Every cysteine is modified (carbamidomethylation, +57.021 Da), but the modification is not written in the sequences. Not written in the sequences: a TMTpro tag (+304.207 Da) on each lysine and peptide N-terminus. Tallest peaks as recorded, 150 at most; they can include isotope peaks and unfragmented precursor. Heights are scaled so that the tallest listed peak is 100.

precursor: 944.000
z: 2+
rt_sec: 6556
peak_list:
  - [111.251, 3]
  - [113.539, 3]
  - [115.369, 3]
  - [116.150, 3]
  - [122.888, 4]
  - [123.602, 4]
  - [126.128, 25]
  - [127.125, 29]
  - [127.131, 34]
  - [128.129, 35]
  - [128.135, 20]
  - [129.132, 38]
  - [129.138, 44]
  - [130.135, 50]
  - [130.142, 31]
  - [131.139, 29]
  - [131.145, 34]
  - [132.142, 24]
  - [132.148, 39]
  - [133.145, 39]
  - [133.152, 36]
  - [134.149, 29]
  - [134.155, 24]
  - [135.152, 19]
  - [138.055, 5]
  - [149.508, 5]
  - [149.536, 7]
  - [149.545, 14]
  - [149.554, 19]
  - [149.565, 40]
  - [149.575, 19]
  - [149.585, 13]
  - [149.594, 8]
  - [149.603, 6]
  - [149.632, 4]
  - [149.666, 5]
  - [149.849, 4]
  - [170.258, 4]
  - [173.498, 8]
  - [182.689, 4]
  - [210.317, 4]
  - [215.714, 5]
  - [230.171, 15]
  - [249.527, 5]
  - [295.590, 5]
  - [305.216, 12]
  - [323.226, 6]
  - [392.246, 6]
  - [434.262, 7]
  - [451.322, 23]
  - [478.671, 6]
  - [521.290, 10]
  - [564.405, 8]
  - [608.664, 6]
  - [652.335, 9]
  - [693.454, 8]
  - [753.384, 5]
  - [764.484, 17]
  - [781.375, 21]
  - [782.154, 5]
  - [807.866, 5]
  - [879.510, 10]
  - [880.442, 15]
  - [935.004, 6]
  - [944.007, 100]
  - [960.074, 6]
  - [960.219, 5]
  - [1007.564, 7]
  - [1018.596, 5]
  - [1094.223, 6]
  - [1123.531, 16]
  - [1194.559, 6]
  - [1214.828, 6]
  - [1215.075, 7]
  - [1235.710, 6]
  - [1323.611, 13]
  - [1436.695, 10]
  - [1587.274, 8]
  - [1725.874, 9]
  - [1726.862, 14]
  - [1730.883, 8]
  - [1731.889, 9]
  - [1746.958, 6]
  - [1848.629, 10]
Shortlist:
- SEMEVQDAELK (confidence 90%)
Molecular formula: C68[13C]14H137N15[15N]4O28S; Share of listed intensity explained: 71%; Source protein: Proliferation-associated protein 2G4 (Pa2g4, P50580); Observed mass: 1885.985 Da; Residues whose order the peaks leave open: none
Marked peaks: 126.128 reporter; 127.125 reporter; 127.131 reporter; 128.129 reporter; 128.135 reporter; 129.132 reporter; 129.138 reporter; 130.135 reporter; 130.142 reporter; 131.139 reporter; 131.145 reporter; 132.142 reporter; 132.148 reporter; 133.145 reporter; 133.152 reporter; 134.149 reporter; 134.155 reporter; 135.152 reporter; 305.216 intact tag; 392.246 b1; 451.322 y1; 521.290 b2; 564.405 y2; 652.335 b3; 693.454 y3; 753.384 a4; 764.484 y4; 781.375 b4; 879.510 y5; 880.442 b5; 935.004 parent-H2O^2; 944.007 parent^2; 1007.564 y6; 1123.531 b7; 1194.559 b8; 1323.611 b9; 1436.695 b10

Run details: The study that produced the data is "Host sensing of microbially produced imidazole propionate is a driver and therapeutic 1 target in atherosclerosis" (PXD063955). The origin of the sample is Mus musculus. The digestion used trypsin. Fragment spectra were generated by HCD and measured on Orbitrap Fusion.